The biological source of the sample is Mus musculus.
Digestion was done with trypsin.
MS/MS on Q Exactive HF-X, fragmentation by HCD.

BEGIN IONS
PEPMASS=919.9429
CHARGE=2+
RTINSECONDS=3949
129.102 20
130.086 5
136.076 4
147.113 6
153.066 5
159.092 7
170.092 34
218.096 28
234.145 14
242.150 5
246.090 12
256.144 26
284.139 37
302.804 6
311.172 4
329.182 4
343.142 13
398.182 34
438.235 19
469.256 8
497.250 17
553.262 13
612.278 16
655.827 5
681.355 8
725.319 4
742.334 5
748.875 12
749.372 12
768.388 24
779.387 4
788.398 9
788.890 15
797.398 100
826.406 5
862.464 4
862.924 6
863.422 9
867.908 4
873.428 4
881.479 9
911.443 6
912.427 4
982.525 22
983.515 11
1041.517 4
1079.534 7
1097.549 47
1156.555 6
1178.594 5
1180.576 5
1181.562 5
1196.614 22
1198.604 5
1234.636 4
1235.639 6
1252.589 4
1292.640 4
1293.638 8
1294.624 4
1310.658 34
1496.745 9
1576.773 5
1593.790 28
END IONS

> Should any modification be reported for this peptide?
None.

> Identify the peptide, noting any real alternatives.
NMPWNVDTLSKDGFSK
How sure: high

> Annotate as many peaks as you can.
147.113,y1
234.145,y2
438.235,y4
553.262,y5
681.355,y6
768.388,y7
881.479,y8
982.525,y9
1097.549,y10
1196.614,y11
1310.658,y12
655.827,y12 2+
1496.745,y13
748.875,y13 2+
1593.790,y14
797.398,y14 2+
862.924,y15 2+
246.090,b2
343.142,b3
742.334,b6
129.102,y1-H2O
130.086,y1-NH3
1079.534,y10-H2O
1292.640,y12-H2O
1293.638,y12-NH3
1576.773,y14-NH3
788.398,y14-H2O 2+
788.890,y14-NH3 2+
218.096,a2
256.144,int. PW-CO
284.139,int. PW
398.182,int. PWN
497.250,int. PWNV
612.278,int. PWNVD
159.092,immonium W
749.372,y13 2+ M+1
863.422,y15 2+ M+1

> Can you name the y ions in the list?
y1, y2, y4, y5, y6, y7, y8, y9, y10, y11, y12, y13, y14 and y15.